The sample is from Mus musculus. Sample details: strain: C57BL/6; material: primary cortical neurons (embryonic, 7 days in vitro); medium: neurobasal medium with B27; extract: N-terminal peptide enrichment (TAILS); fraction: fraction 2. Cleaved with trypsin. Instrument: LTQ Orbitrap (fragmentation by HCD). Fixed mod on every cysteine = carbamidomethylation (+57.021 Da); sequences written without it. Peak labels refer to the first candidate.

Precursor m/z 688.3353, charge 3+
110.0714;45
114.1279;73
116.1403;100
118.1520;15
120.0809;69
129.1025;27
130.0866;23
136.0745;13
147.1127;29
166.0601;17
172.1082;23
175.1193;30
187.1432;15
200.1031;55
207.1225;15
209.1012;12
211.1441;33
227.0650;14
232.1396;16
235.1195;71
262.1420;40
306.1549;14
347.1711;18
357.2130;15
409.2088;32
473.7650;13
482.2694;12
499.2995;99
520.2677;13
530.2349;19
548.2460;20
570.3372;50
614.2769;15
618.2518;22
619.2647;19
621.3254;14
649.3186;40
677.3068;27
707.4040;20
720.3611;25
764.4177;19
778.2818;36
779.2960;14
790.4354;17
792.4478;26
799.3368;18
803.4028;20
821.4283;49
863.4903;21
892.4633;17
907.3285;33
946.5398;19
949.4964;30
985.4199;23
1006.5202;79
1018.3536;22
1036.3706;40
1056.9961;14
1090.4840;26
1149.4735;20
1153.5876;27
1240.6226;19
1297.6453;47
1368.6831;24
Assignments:
imm(H)	110.07
imm(F)	120.08
a2+	172.11
y1+	175.12
b2+	200.10
internal HAP	306.15
b3+	347.17
y5-NH3+	482.27
y5+	499.30
b6-H2O+	530.23
b6+	548.25
y6+	570.34
y15++	649.32
b7-H2O+	677.31
y7+	707.40
y8+	764.42
y9+	821.43
y11+	949.50
y12+	1006.52
y13+	1153.59
y14+	1240.62
y15+	1297.65
y16+	1368.68
Top hit: (me2)-GNFGGSFAGSFGGAGGHAPGVAR
Certainty: fairly high, 90%
Also possible: none
PTMs: dimethylation on the N-terminus; Formula: C91H131N29O27; Calculated monoisotopic mass: 2061.9769 Da; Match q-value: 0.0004; Observed mass: 2061.984 Da